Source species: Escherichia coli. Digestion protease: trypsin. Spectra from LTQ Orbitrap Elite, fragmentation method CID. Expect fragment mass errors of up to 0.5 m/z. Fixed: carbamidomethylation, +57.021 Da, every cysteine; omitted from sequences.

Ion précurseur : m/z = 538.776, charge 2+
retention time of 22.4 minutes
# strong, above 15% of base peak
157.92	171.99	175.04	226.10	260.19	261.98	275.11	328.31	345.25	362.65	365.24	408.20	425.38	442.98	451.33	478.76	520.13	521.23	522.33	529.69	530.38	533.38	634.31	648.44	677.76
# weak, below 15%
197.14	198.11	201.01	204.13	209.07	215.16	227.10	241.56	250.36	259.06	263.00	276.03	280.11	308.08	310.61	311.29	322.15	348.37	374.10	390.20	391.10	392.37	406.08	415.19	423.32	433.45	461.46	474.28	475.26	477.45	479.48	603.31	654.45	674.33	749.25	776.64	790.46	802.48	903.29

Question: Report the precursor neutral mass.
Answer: Taking the proton mass 1.00728 off the m/z and then multiplying by 2 gives 1075.537 Da.

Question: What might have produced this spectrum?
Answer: QAKDIMDAGK
Estimated confidence: 0.99

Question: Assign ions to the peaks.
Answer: [(204.13, "y2"), (275.11, "y3"), (328.31, "b3"), (390.20, "y4"), (415.19, "a4"), (521.23, "y5"), (522.33, "y5 M+1"), (529.69, "precursor-H2O^2+"), (634.31, "y6"), (749.25, "y7")]

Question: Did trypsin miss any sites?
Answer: 1 left uncut: after K3.

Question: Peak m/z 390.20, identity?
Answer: m/z 390.20 is assigned as y4, that is, the last 4 residues (DAGK), charge 1+.

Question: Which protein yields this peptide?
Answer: Adenylate kinase (adk, P69442), residues 48 to 57.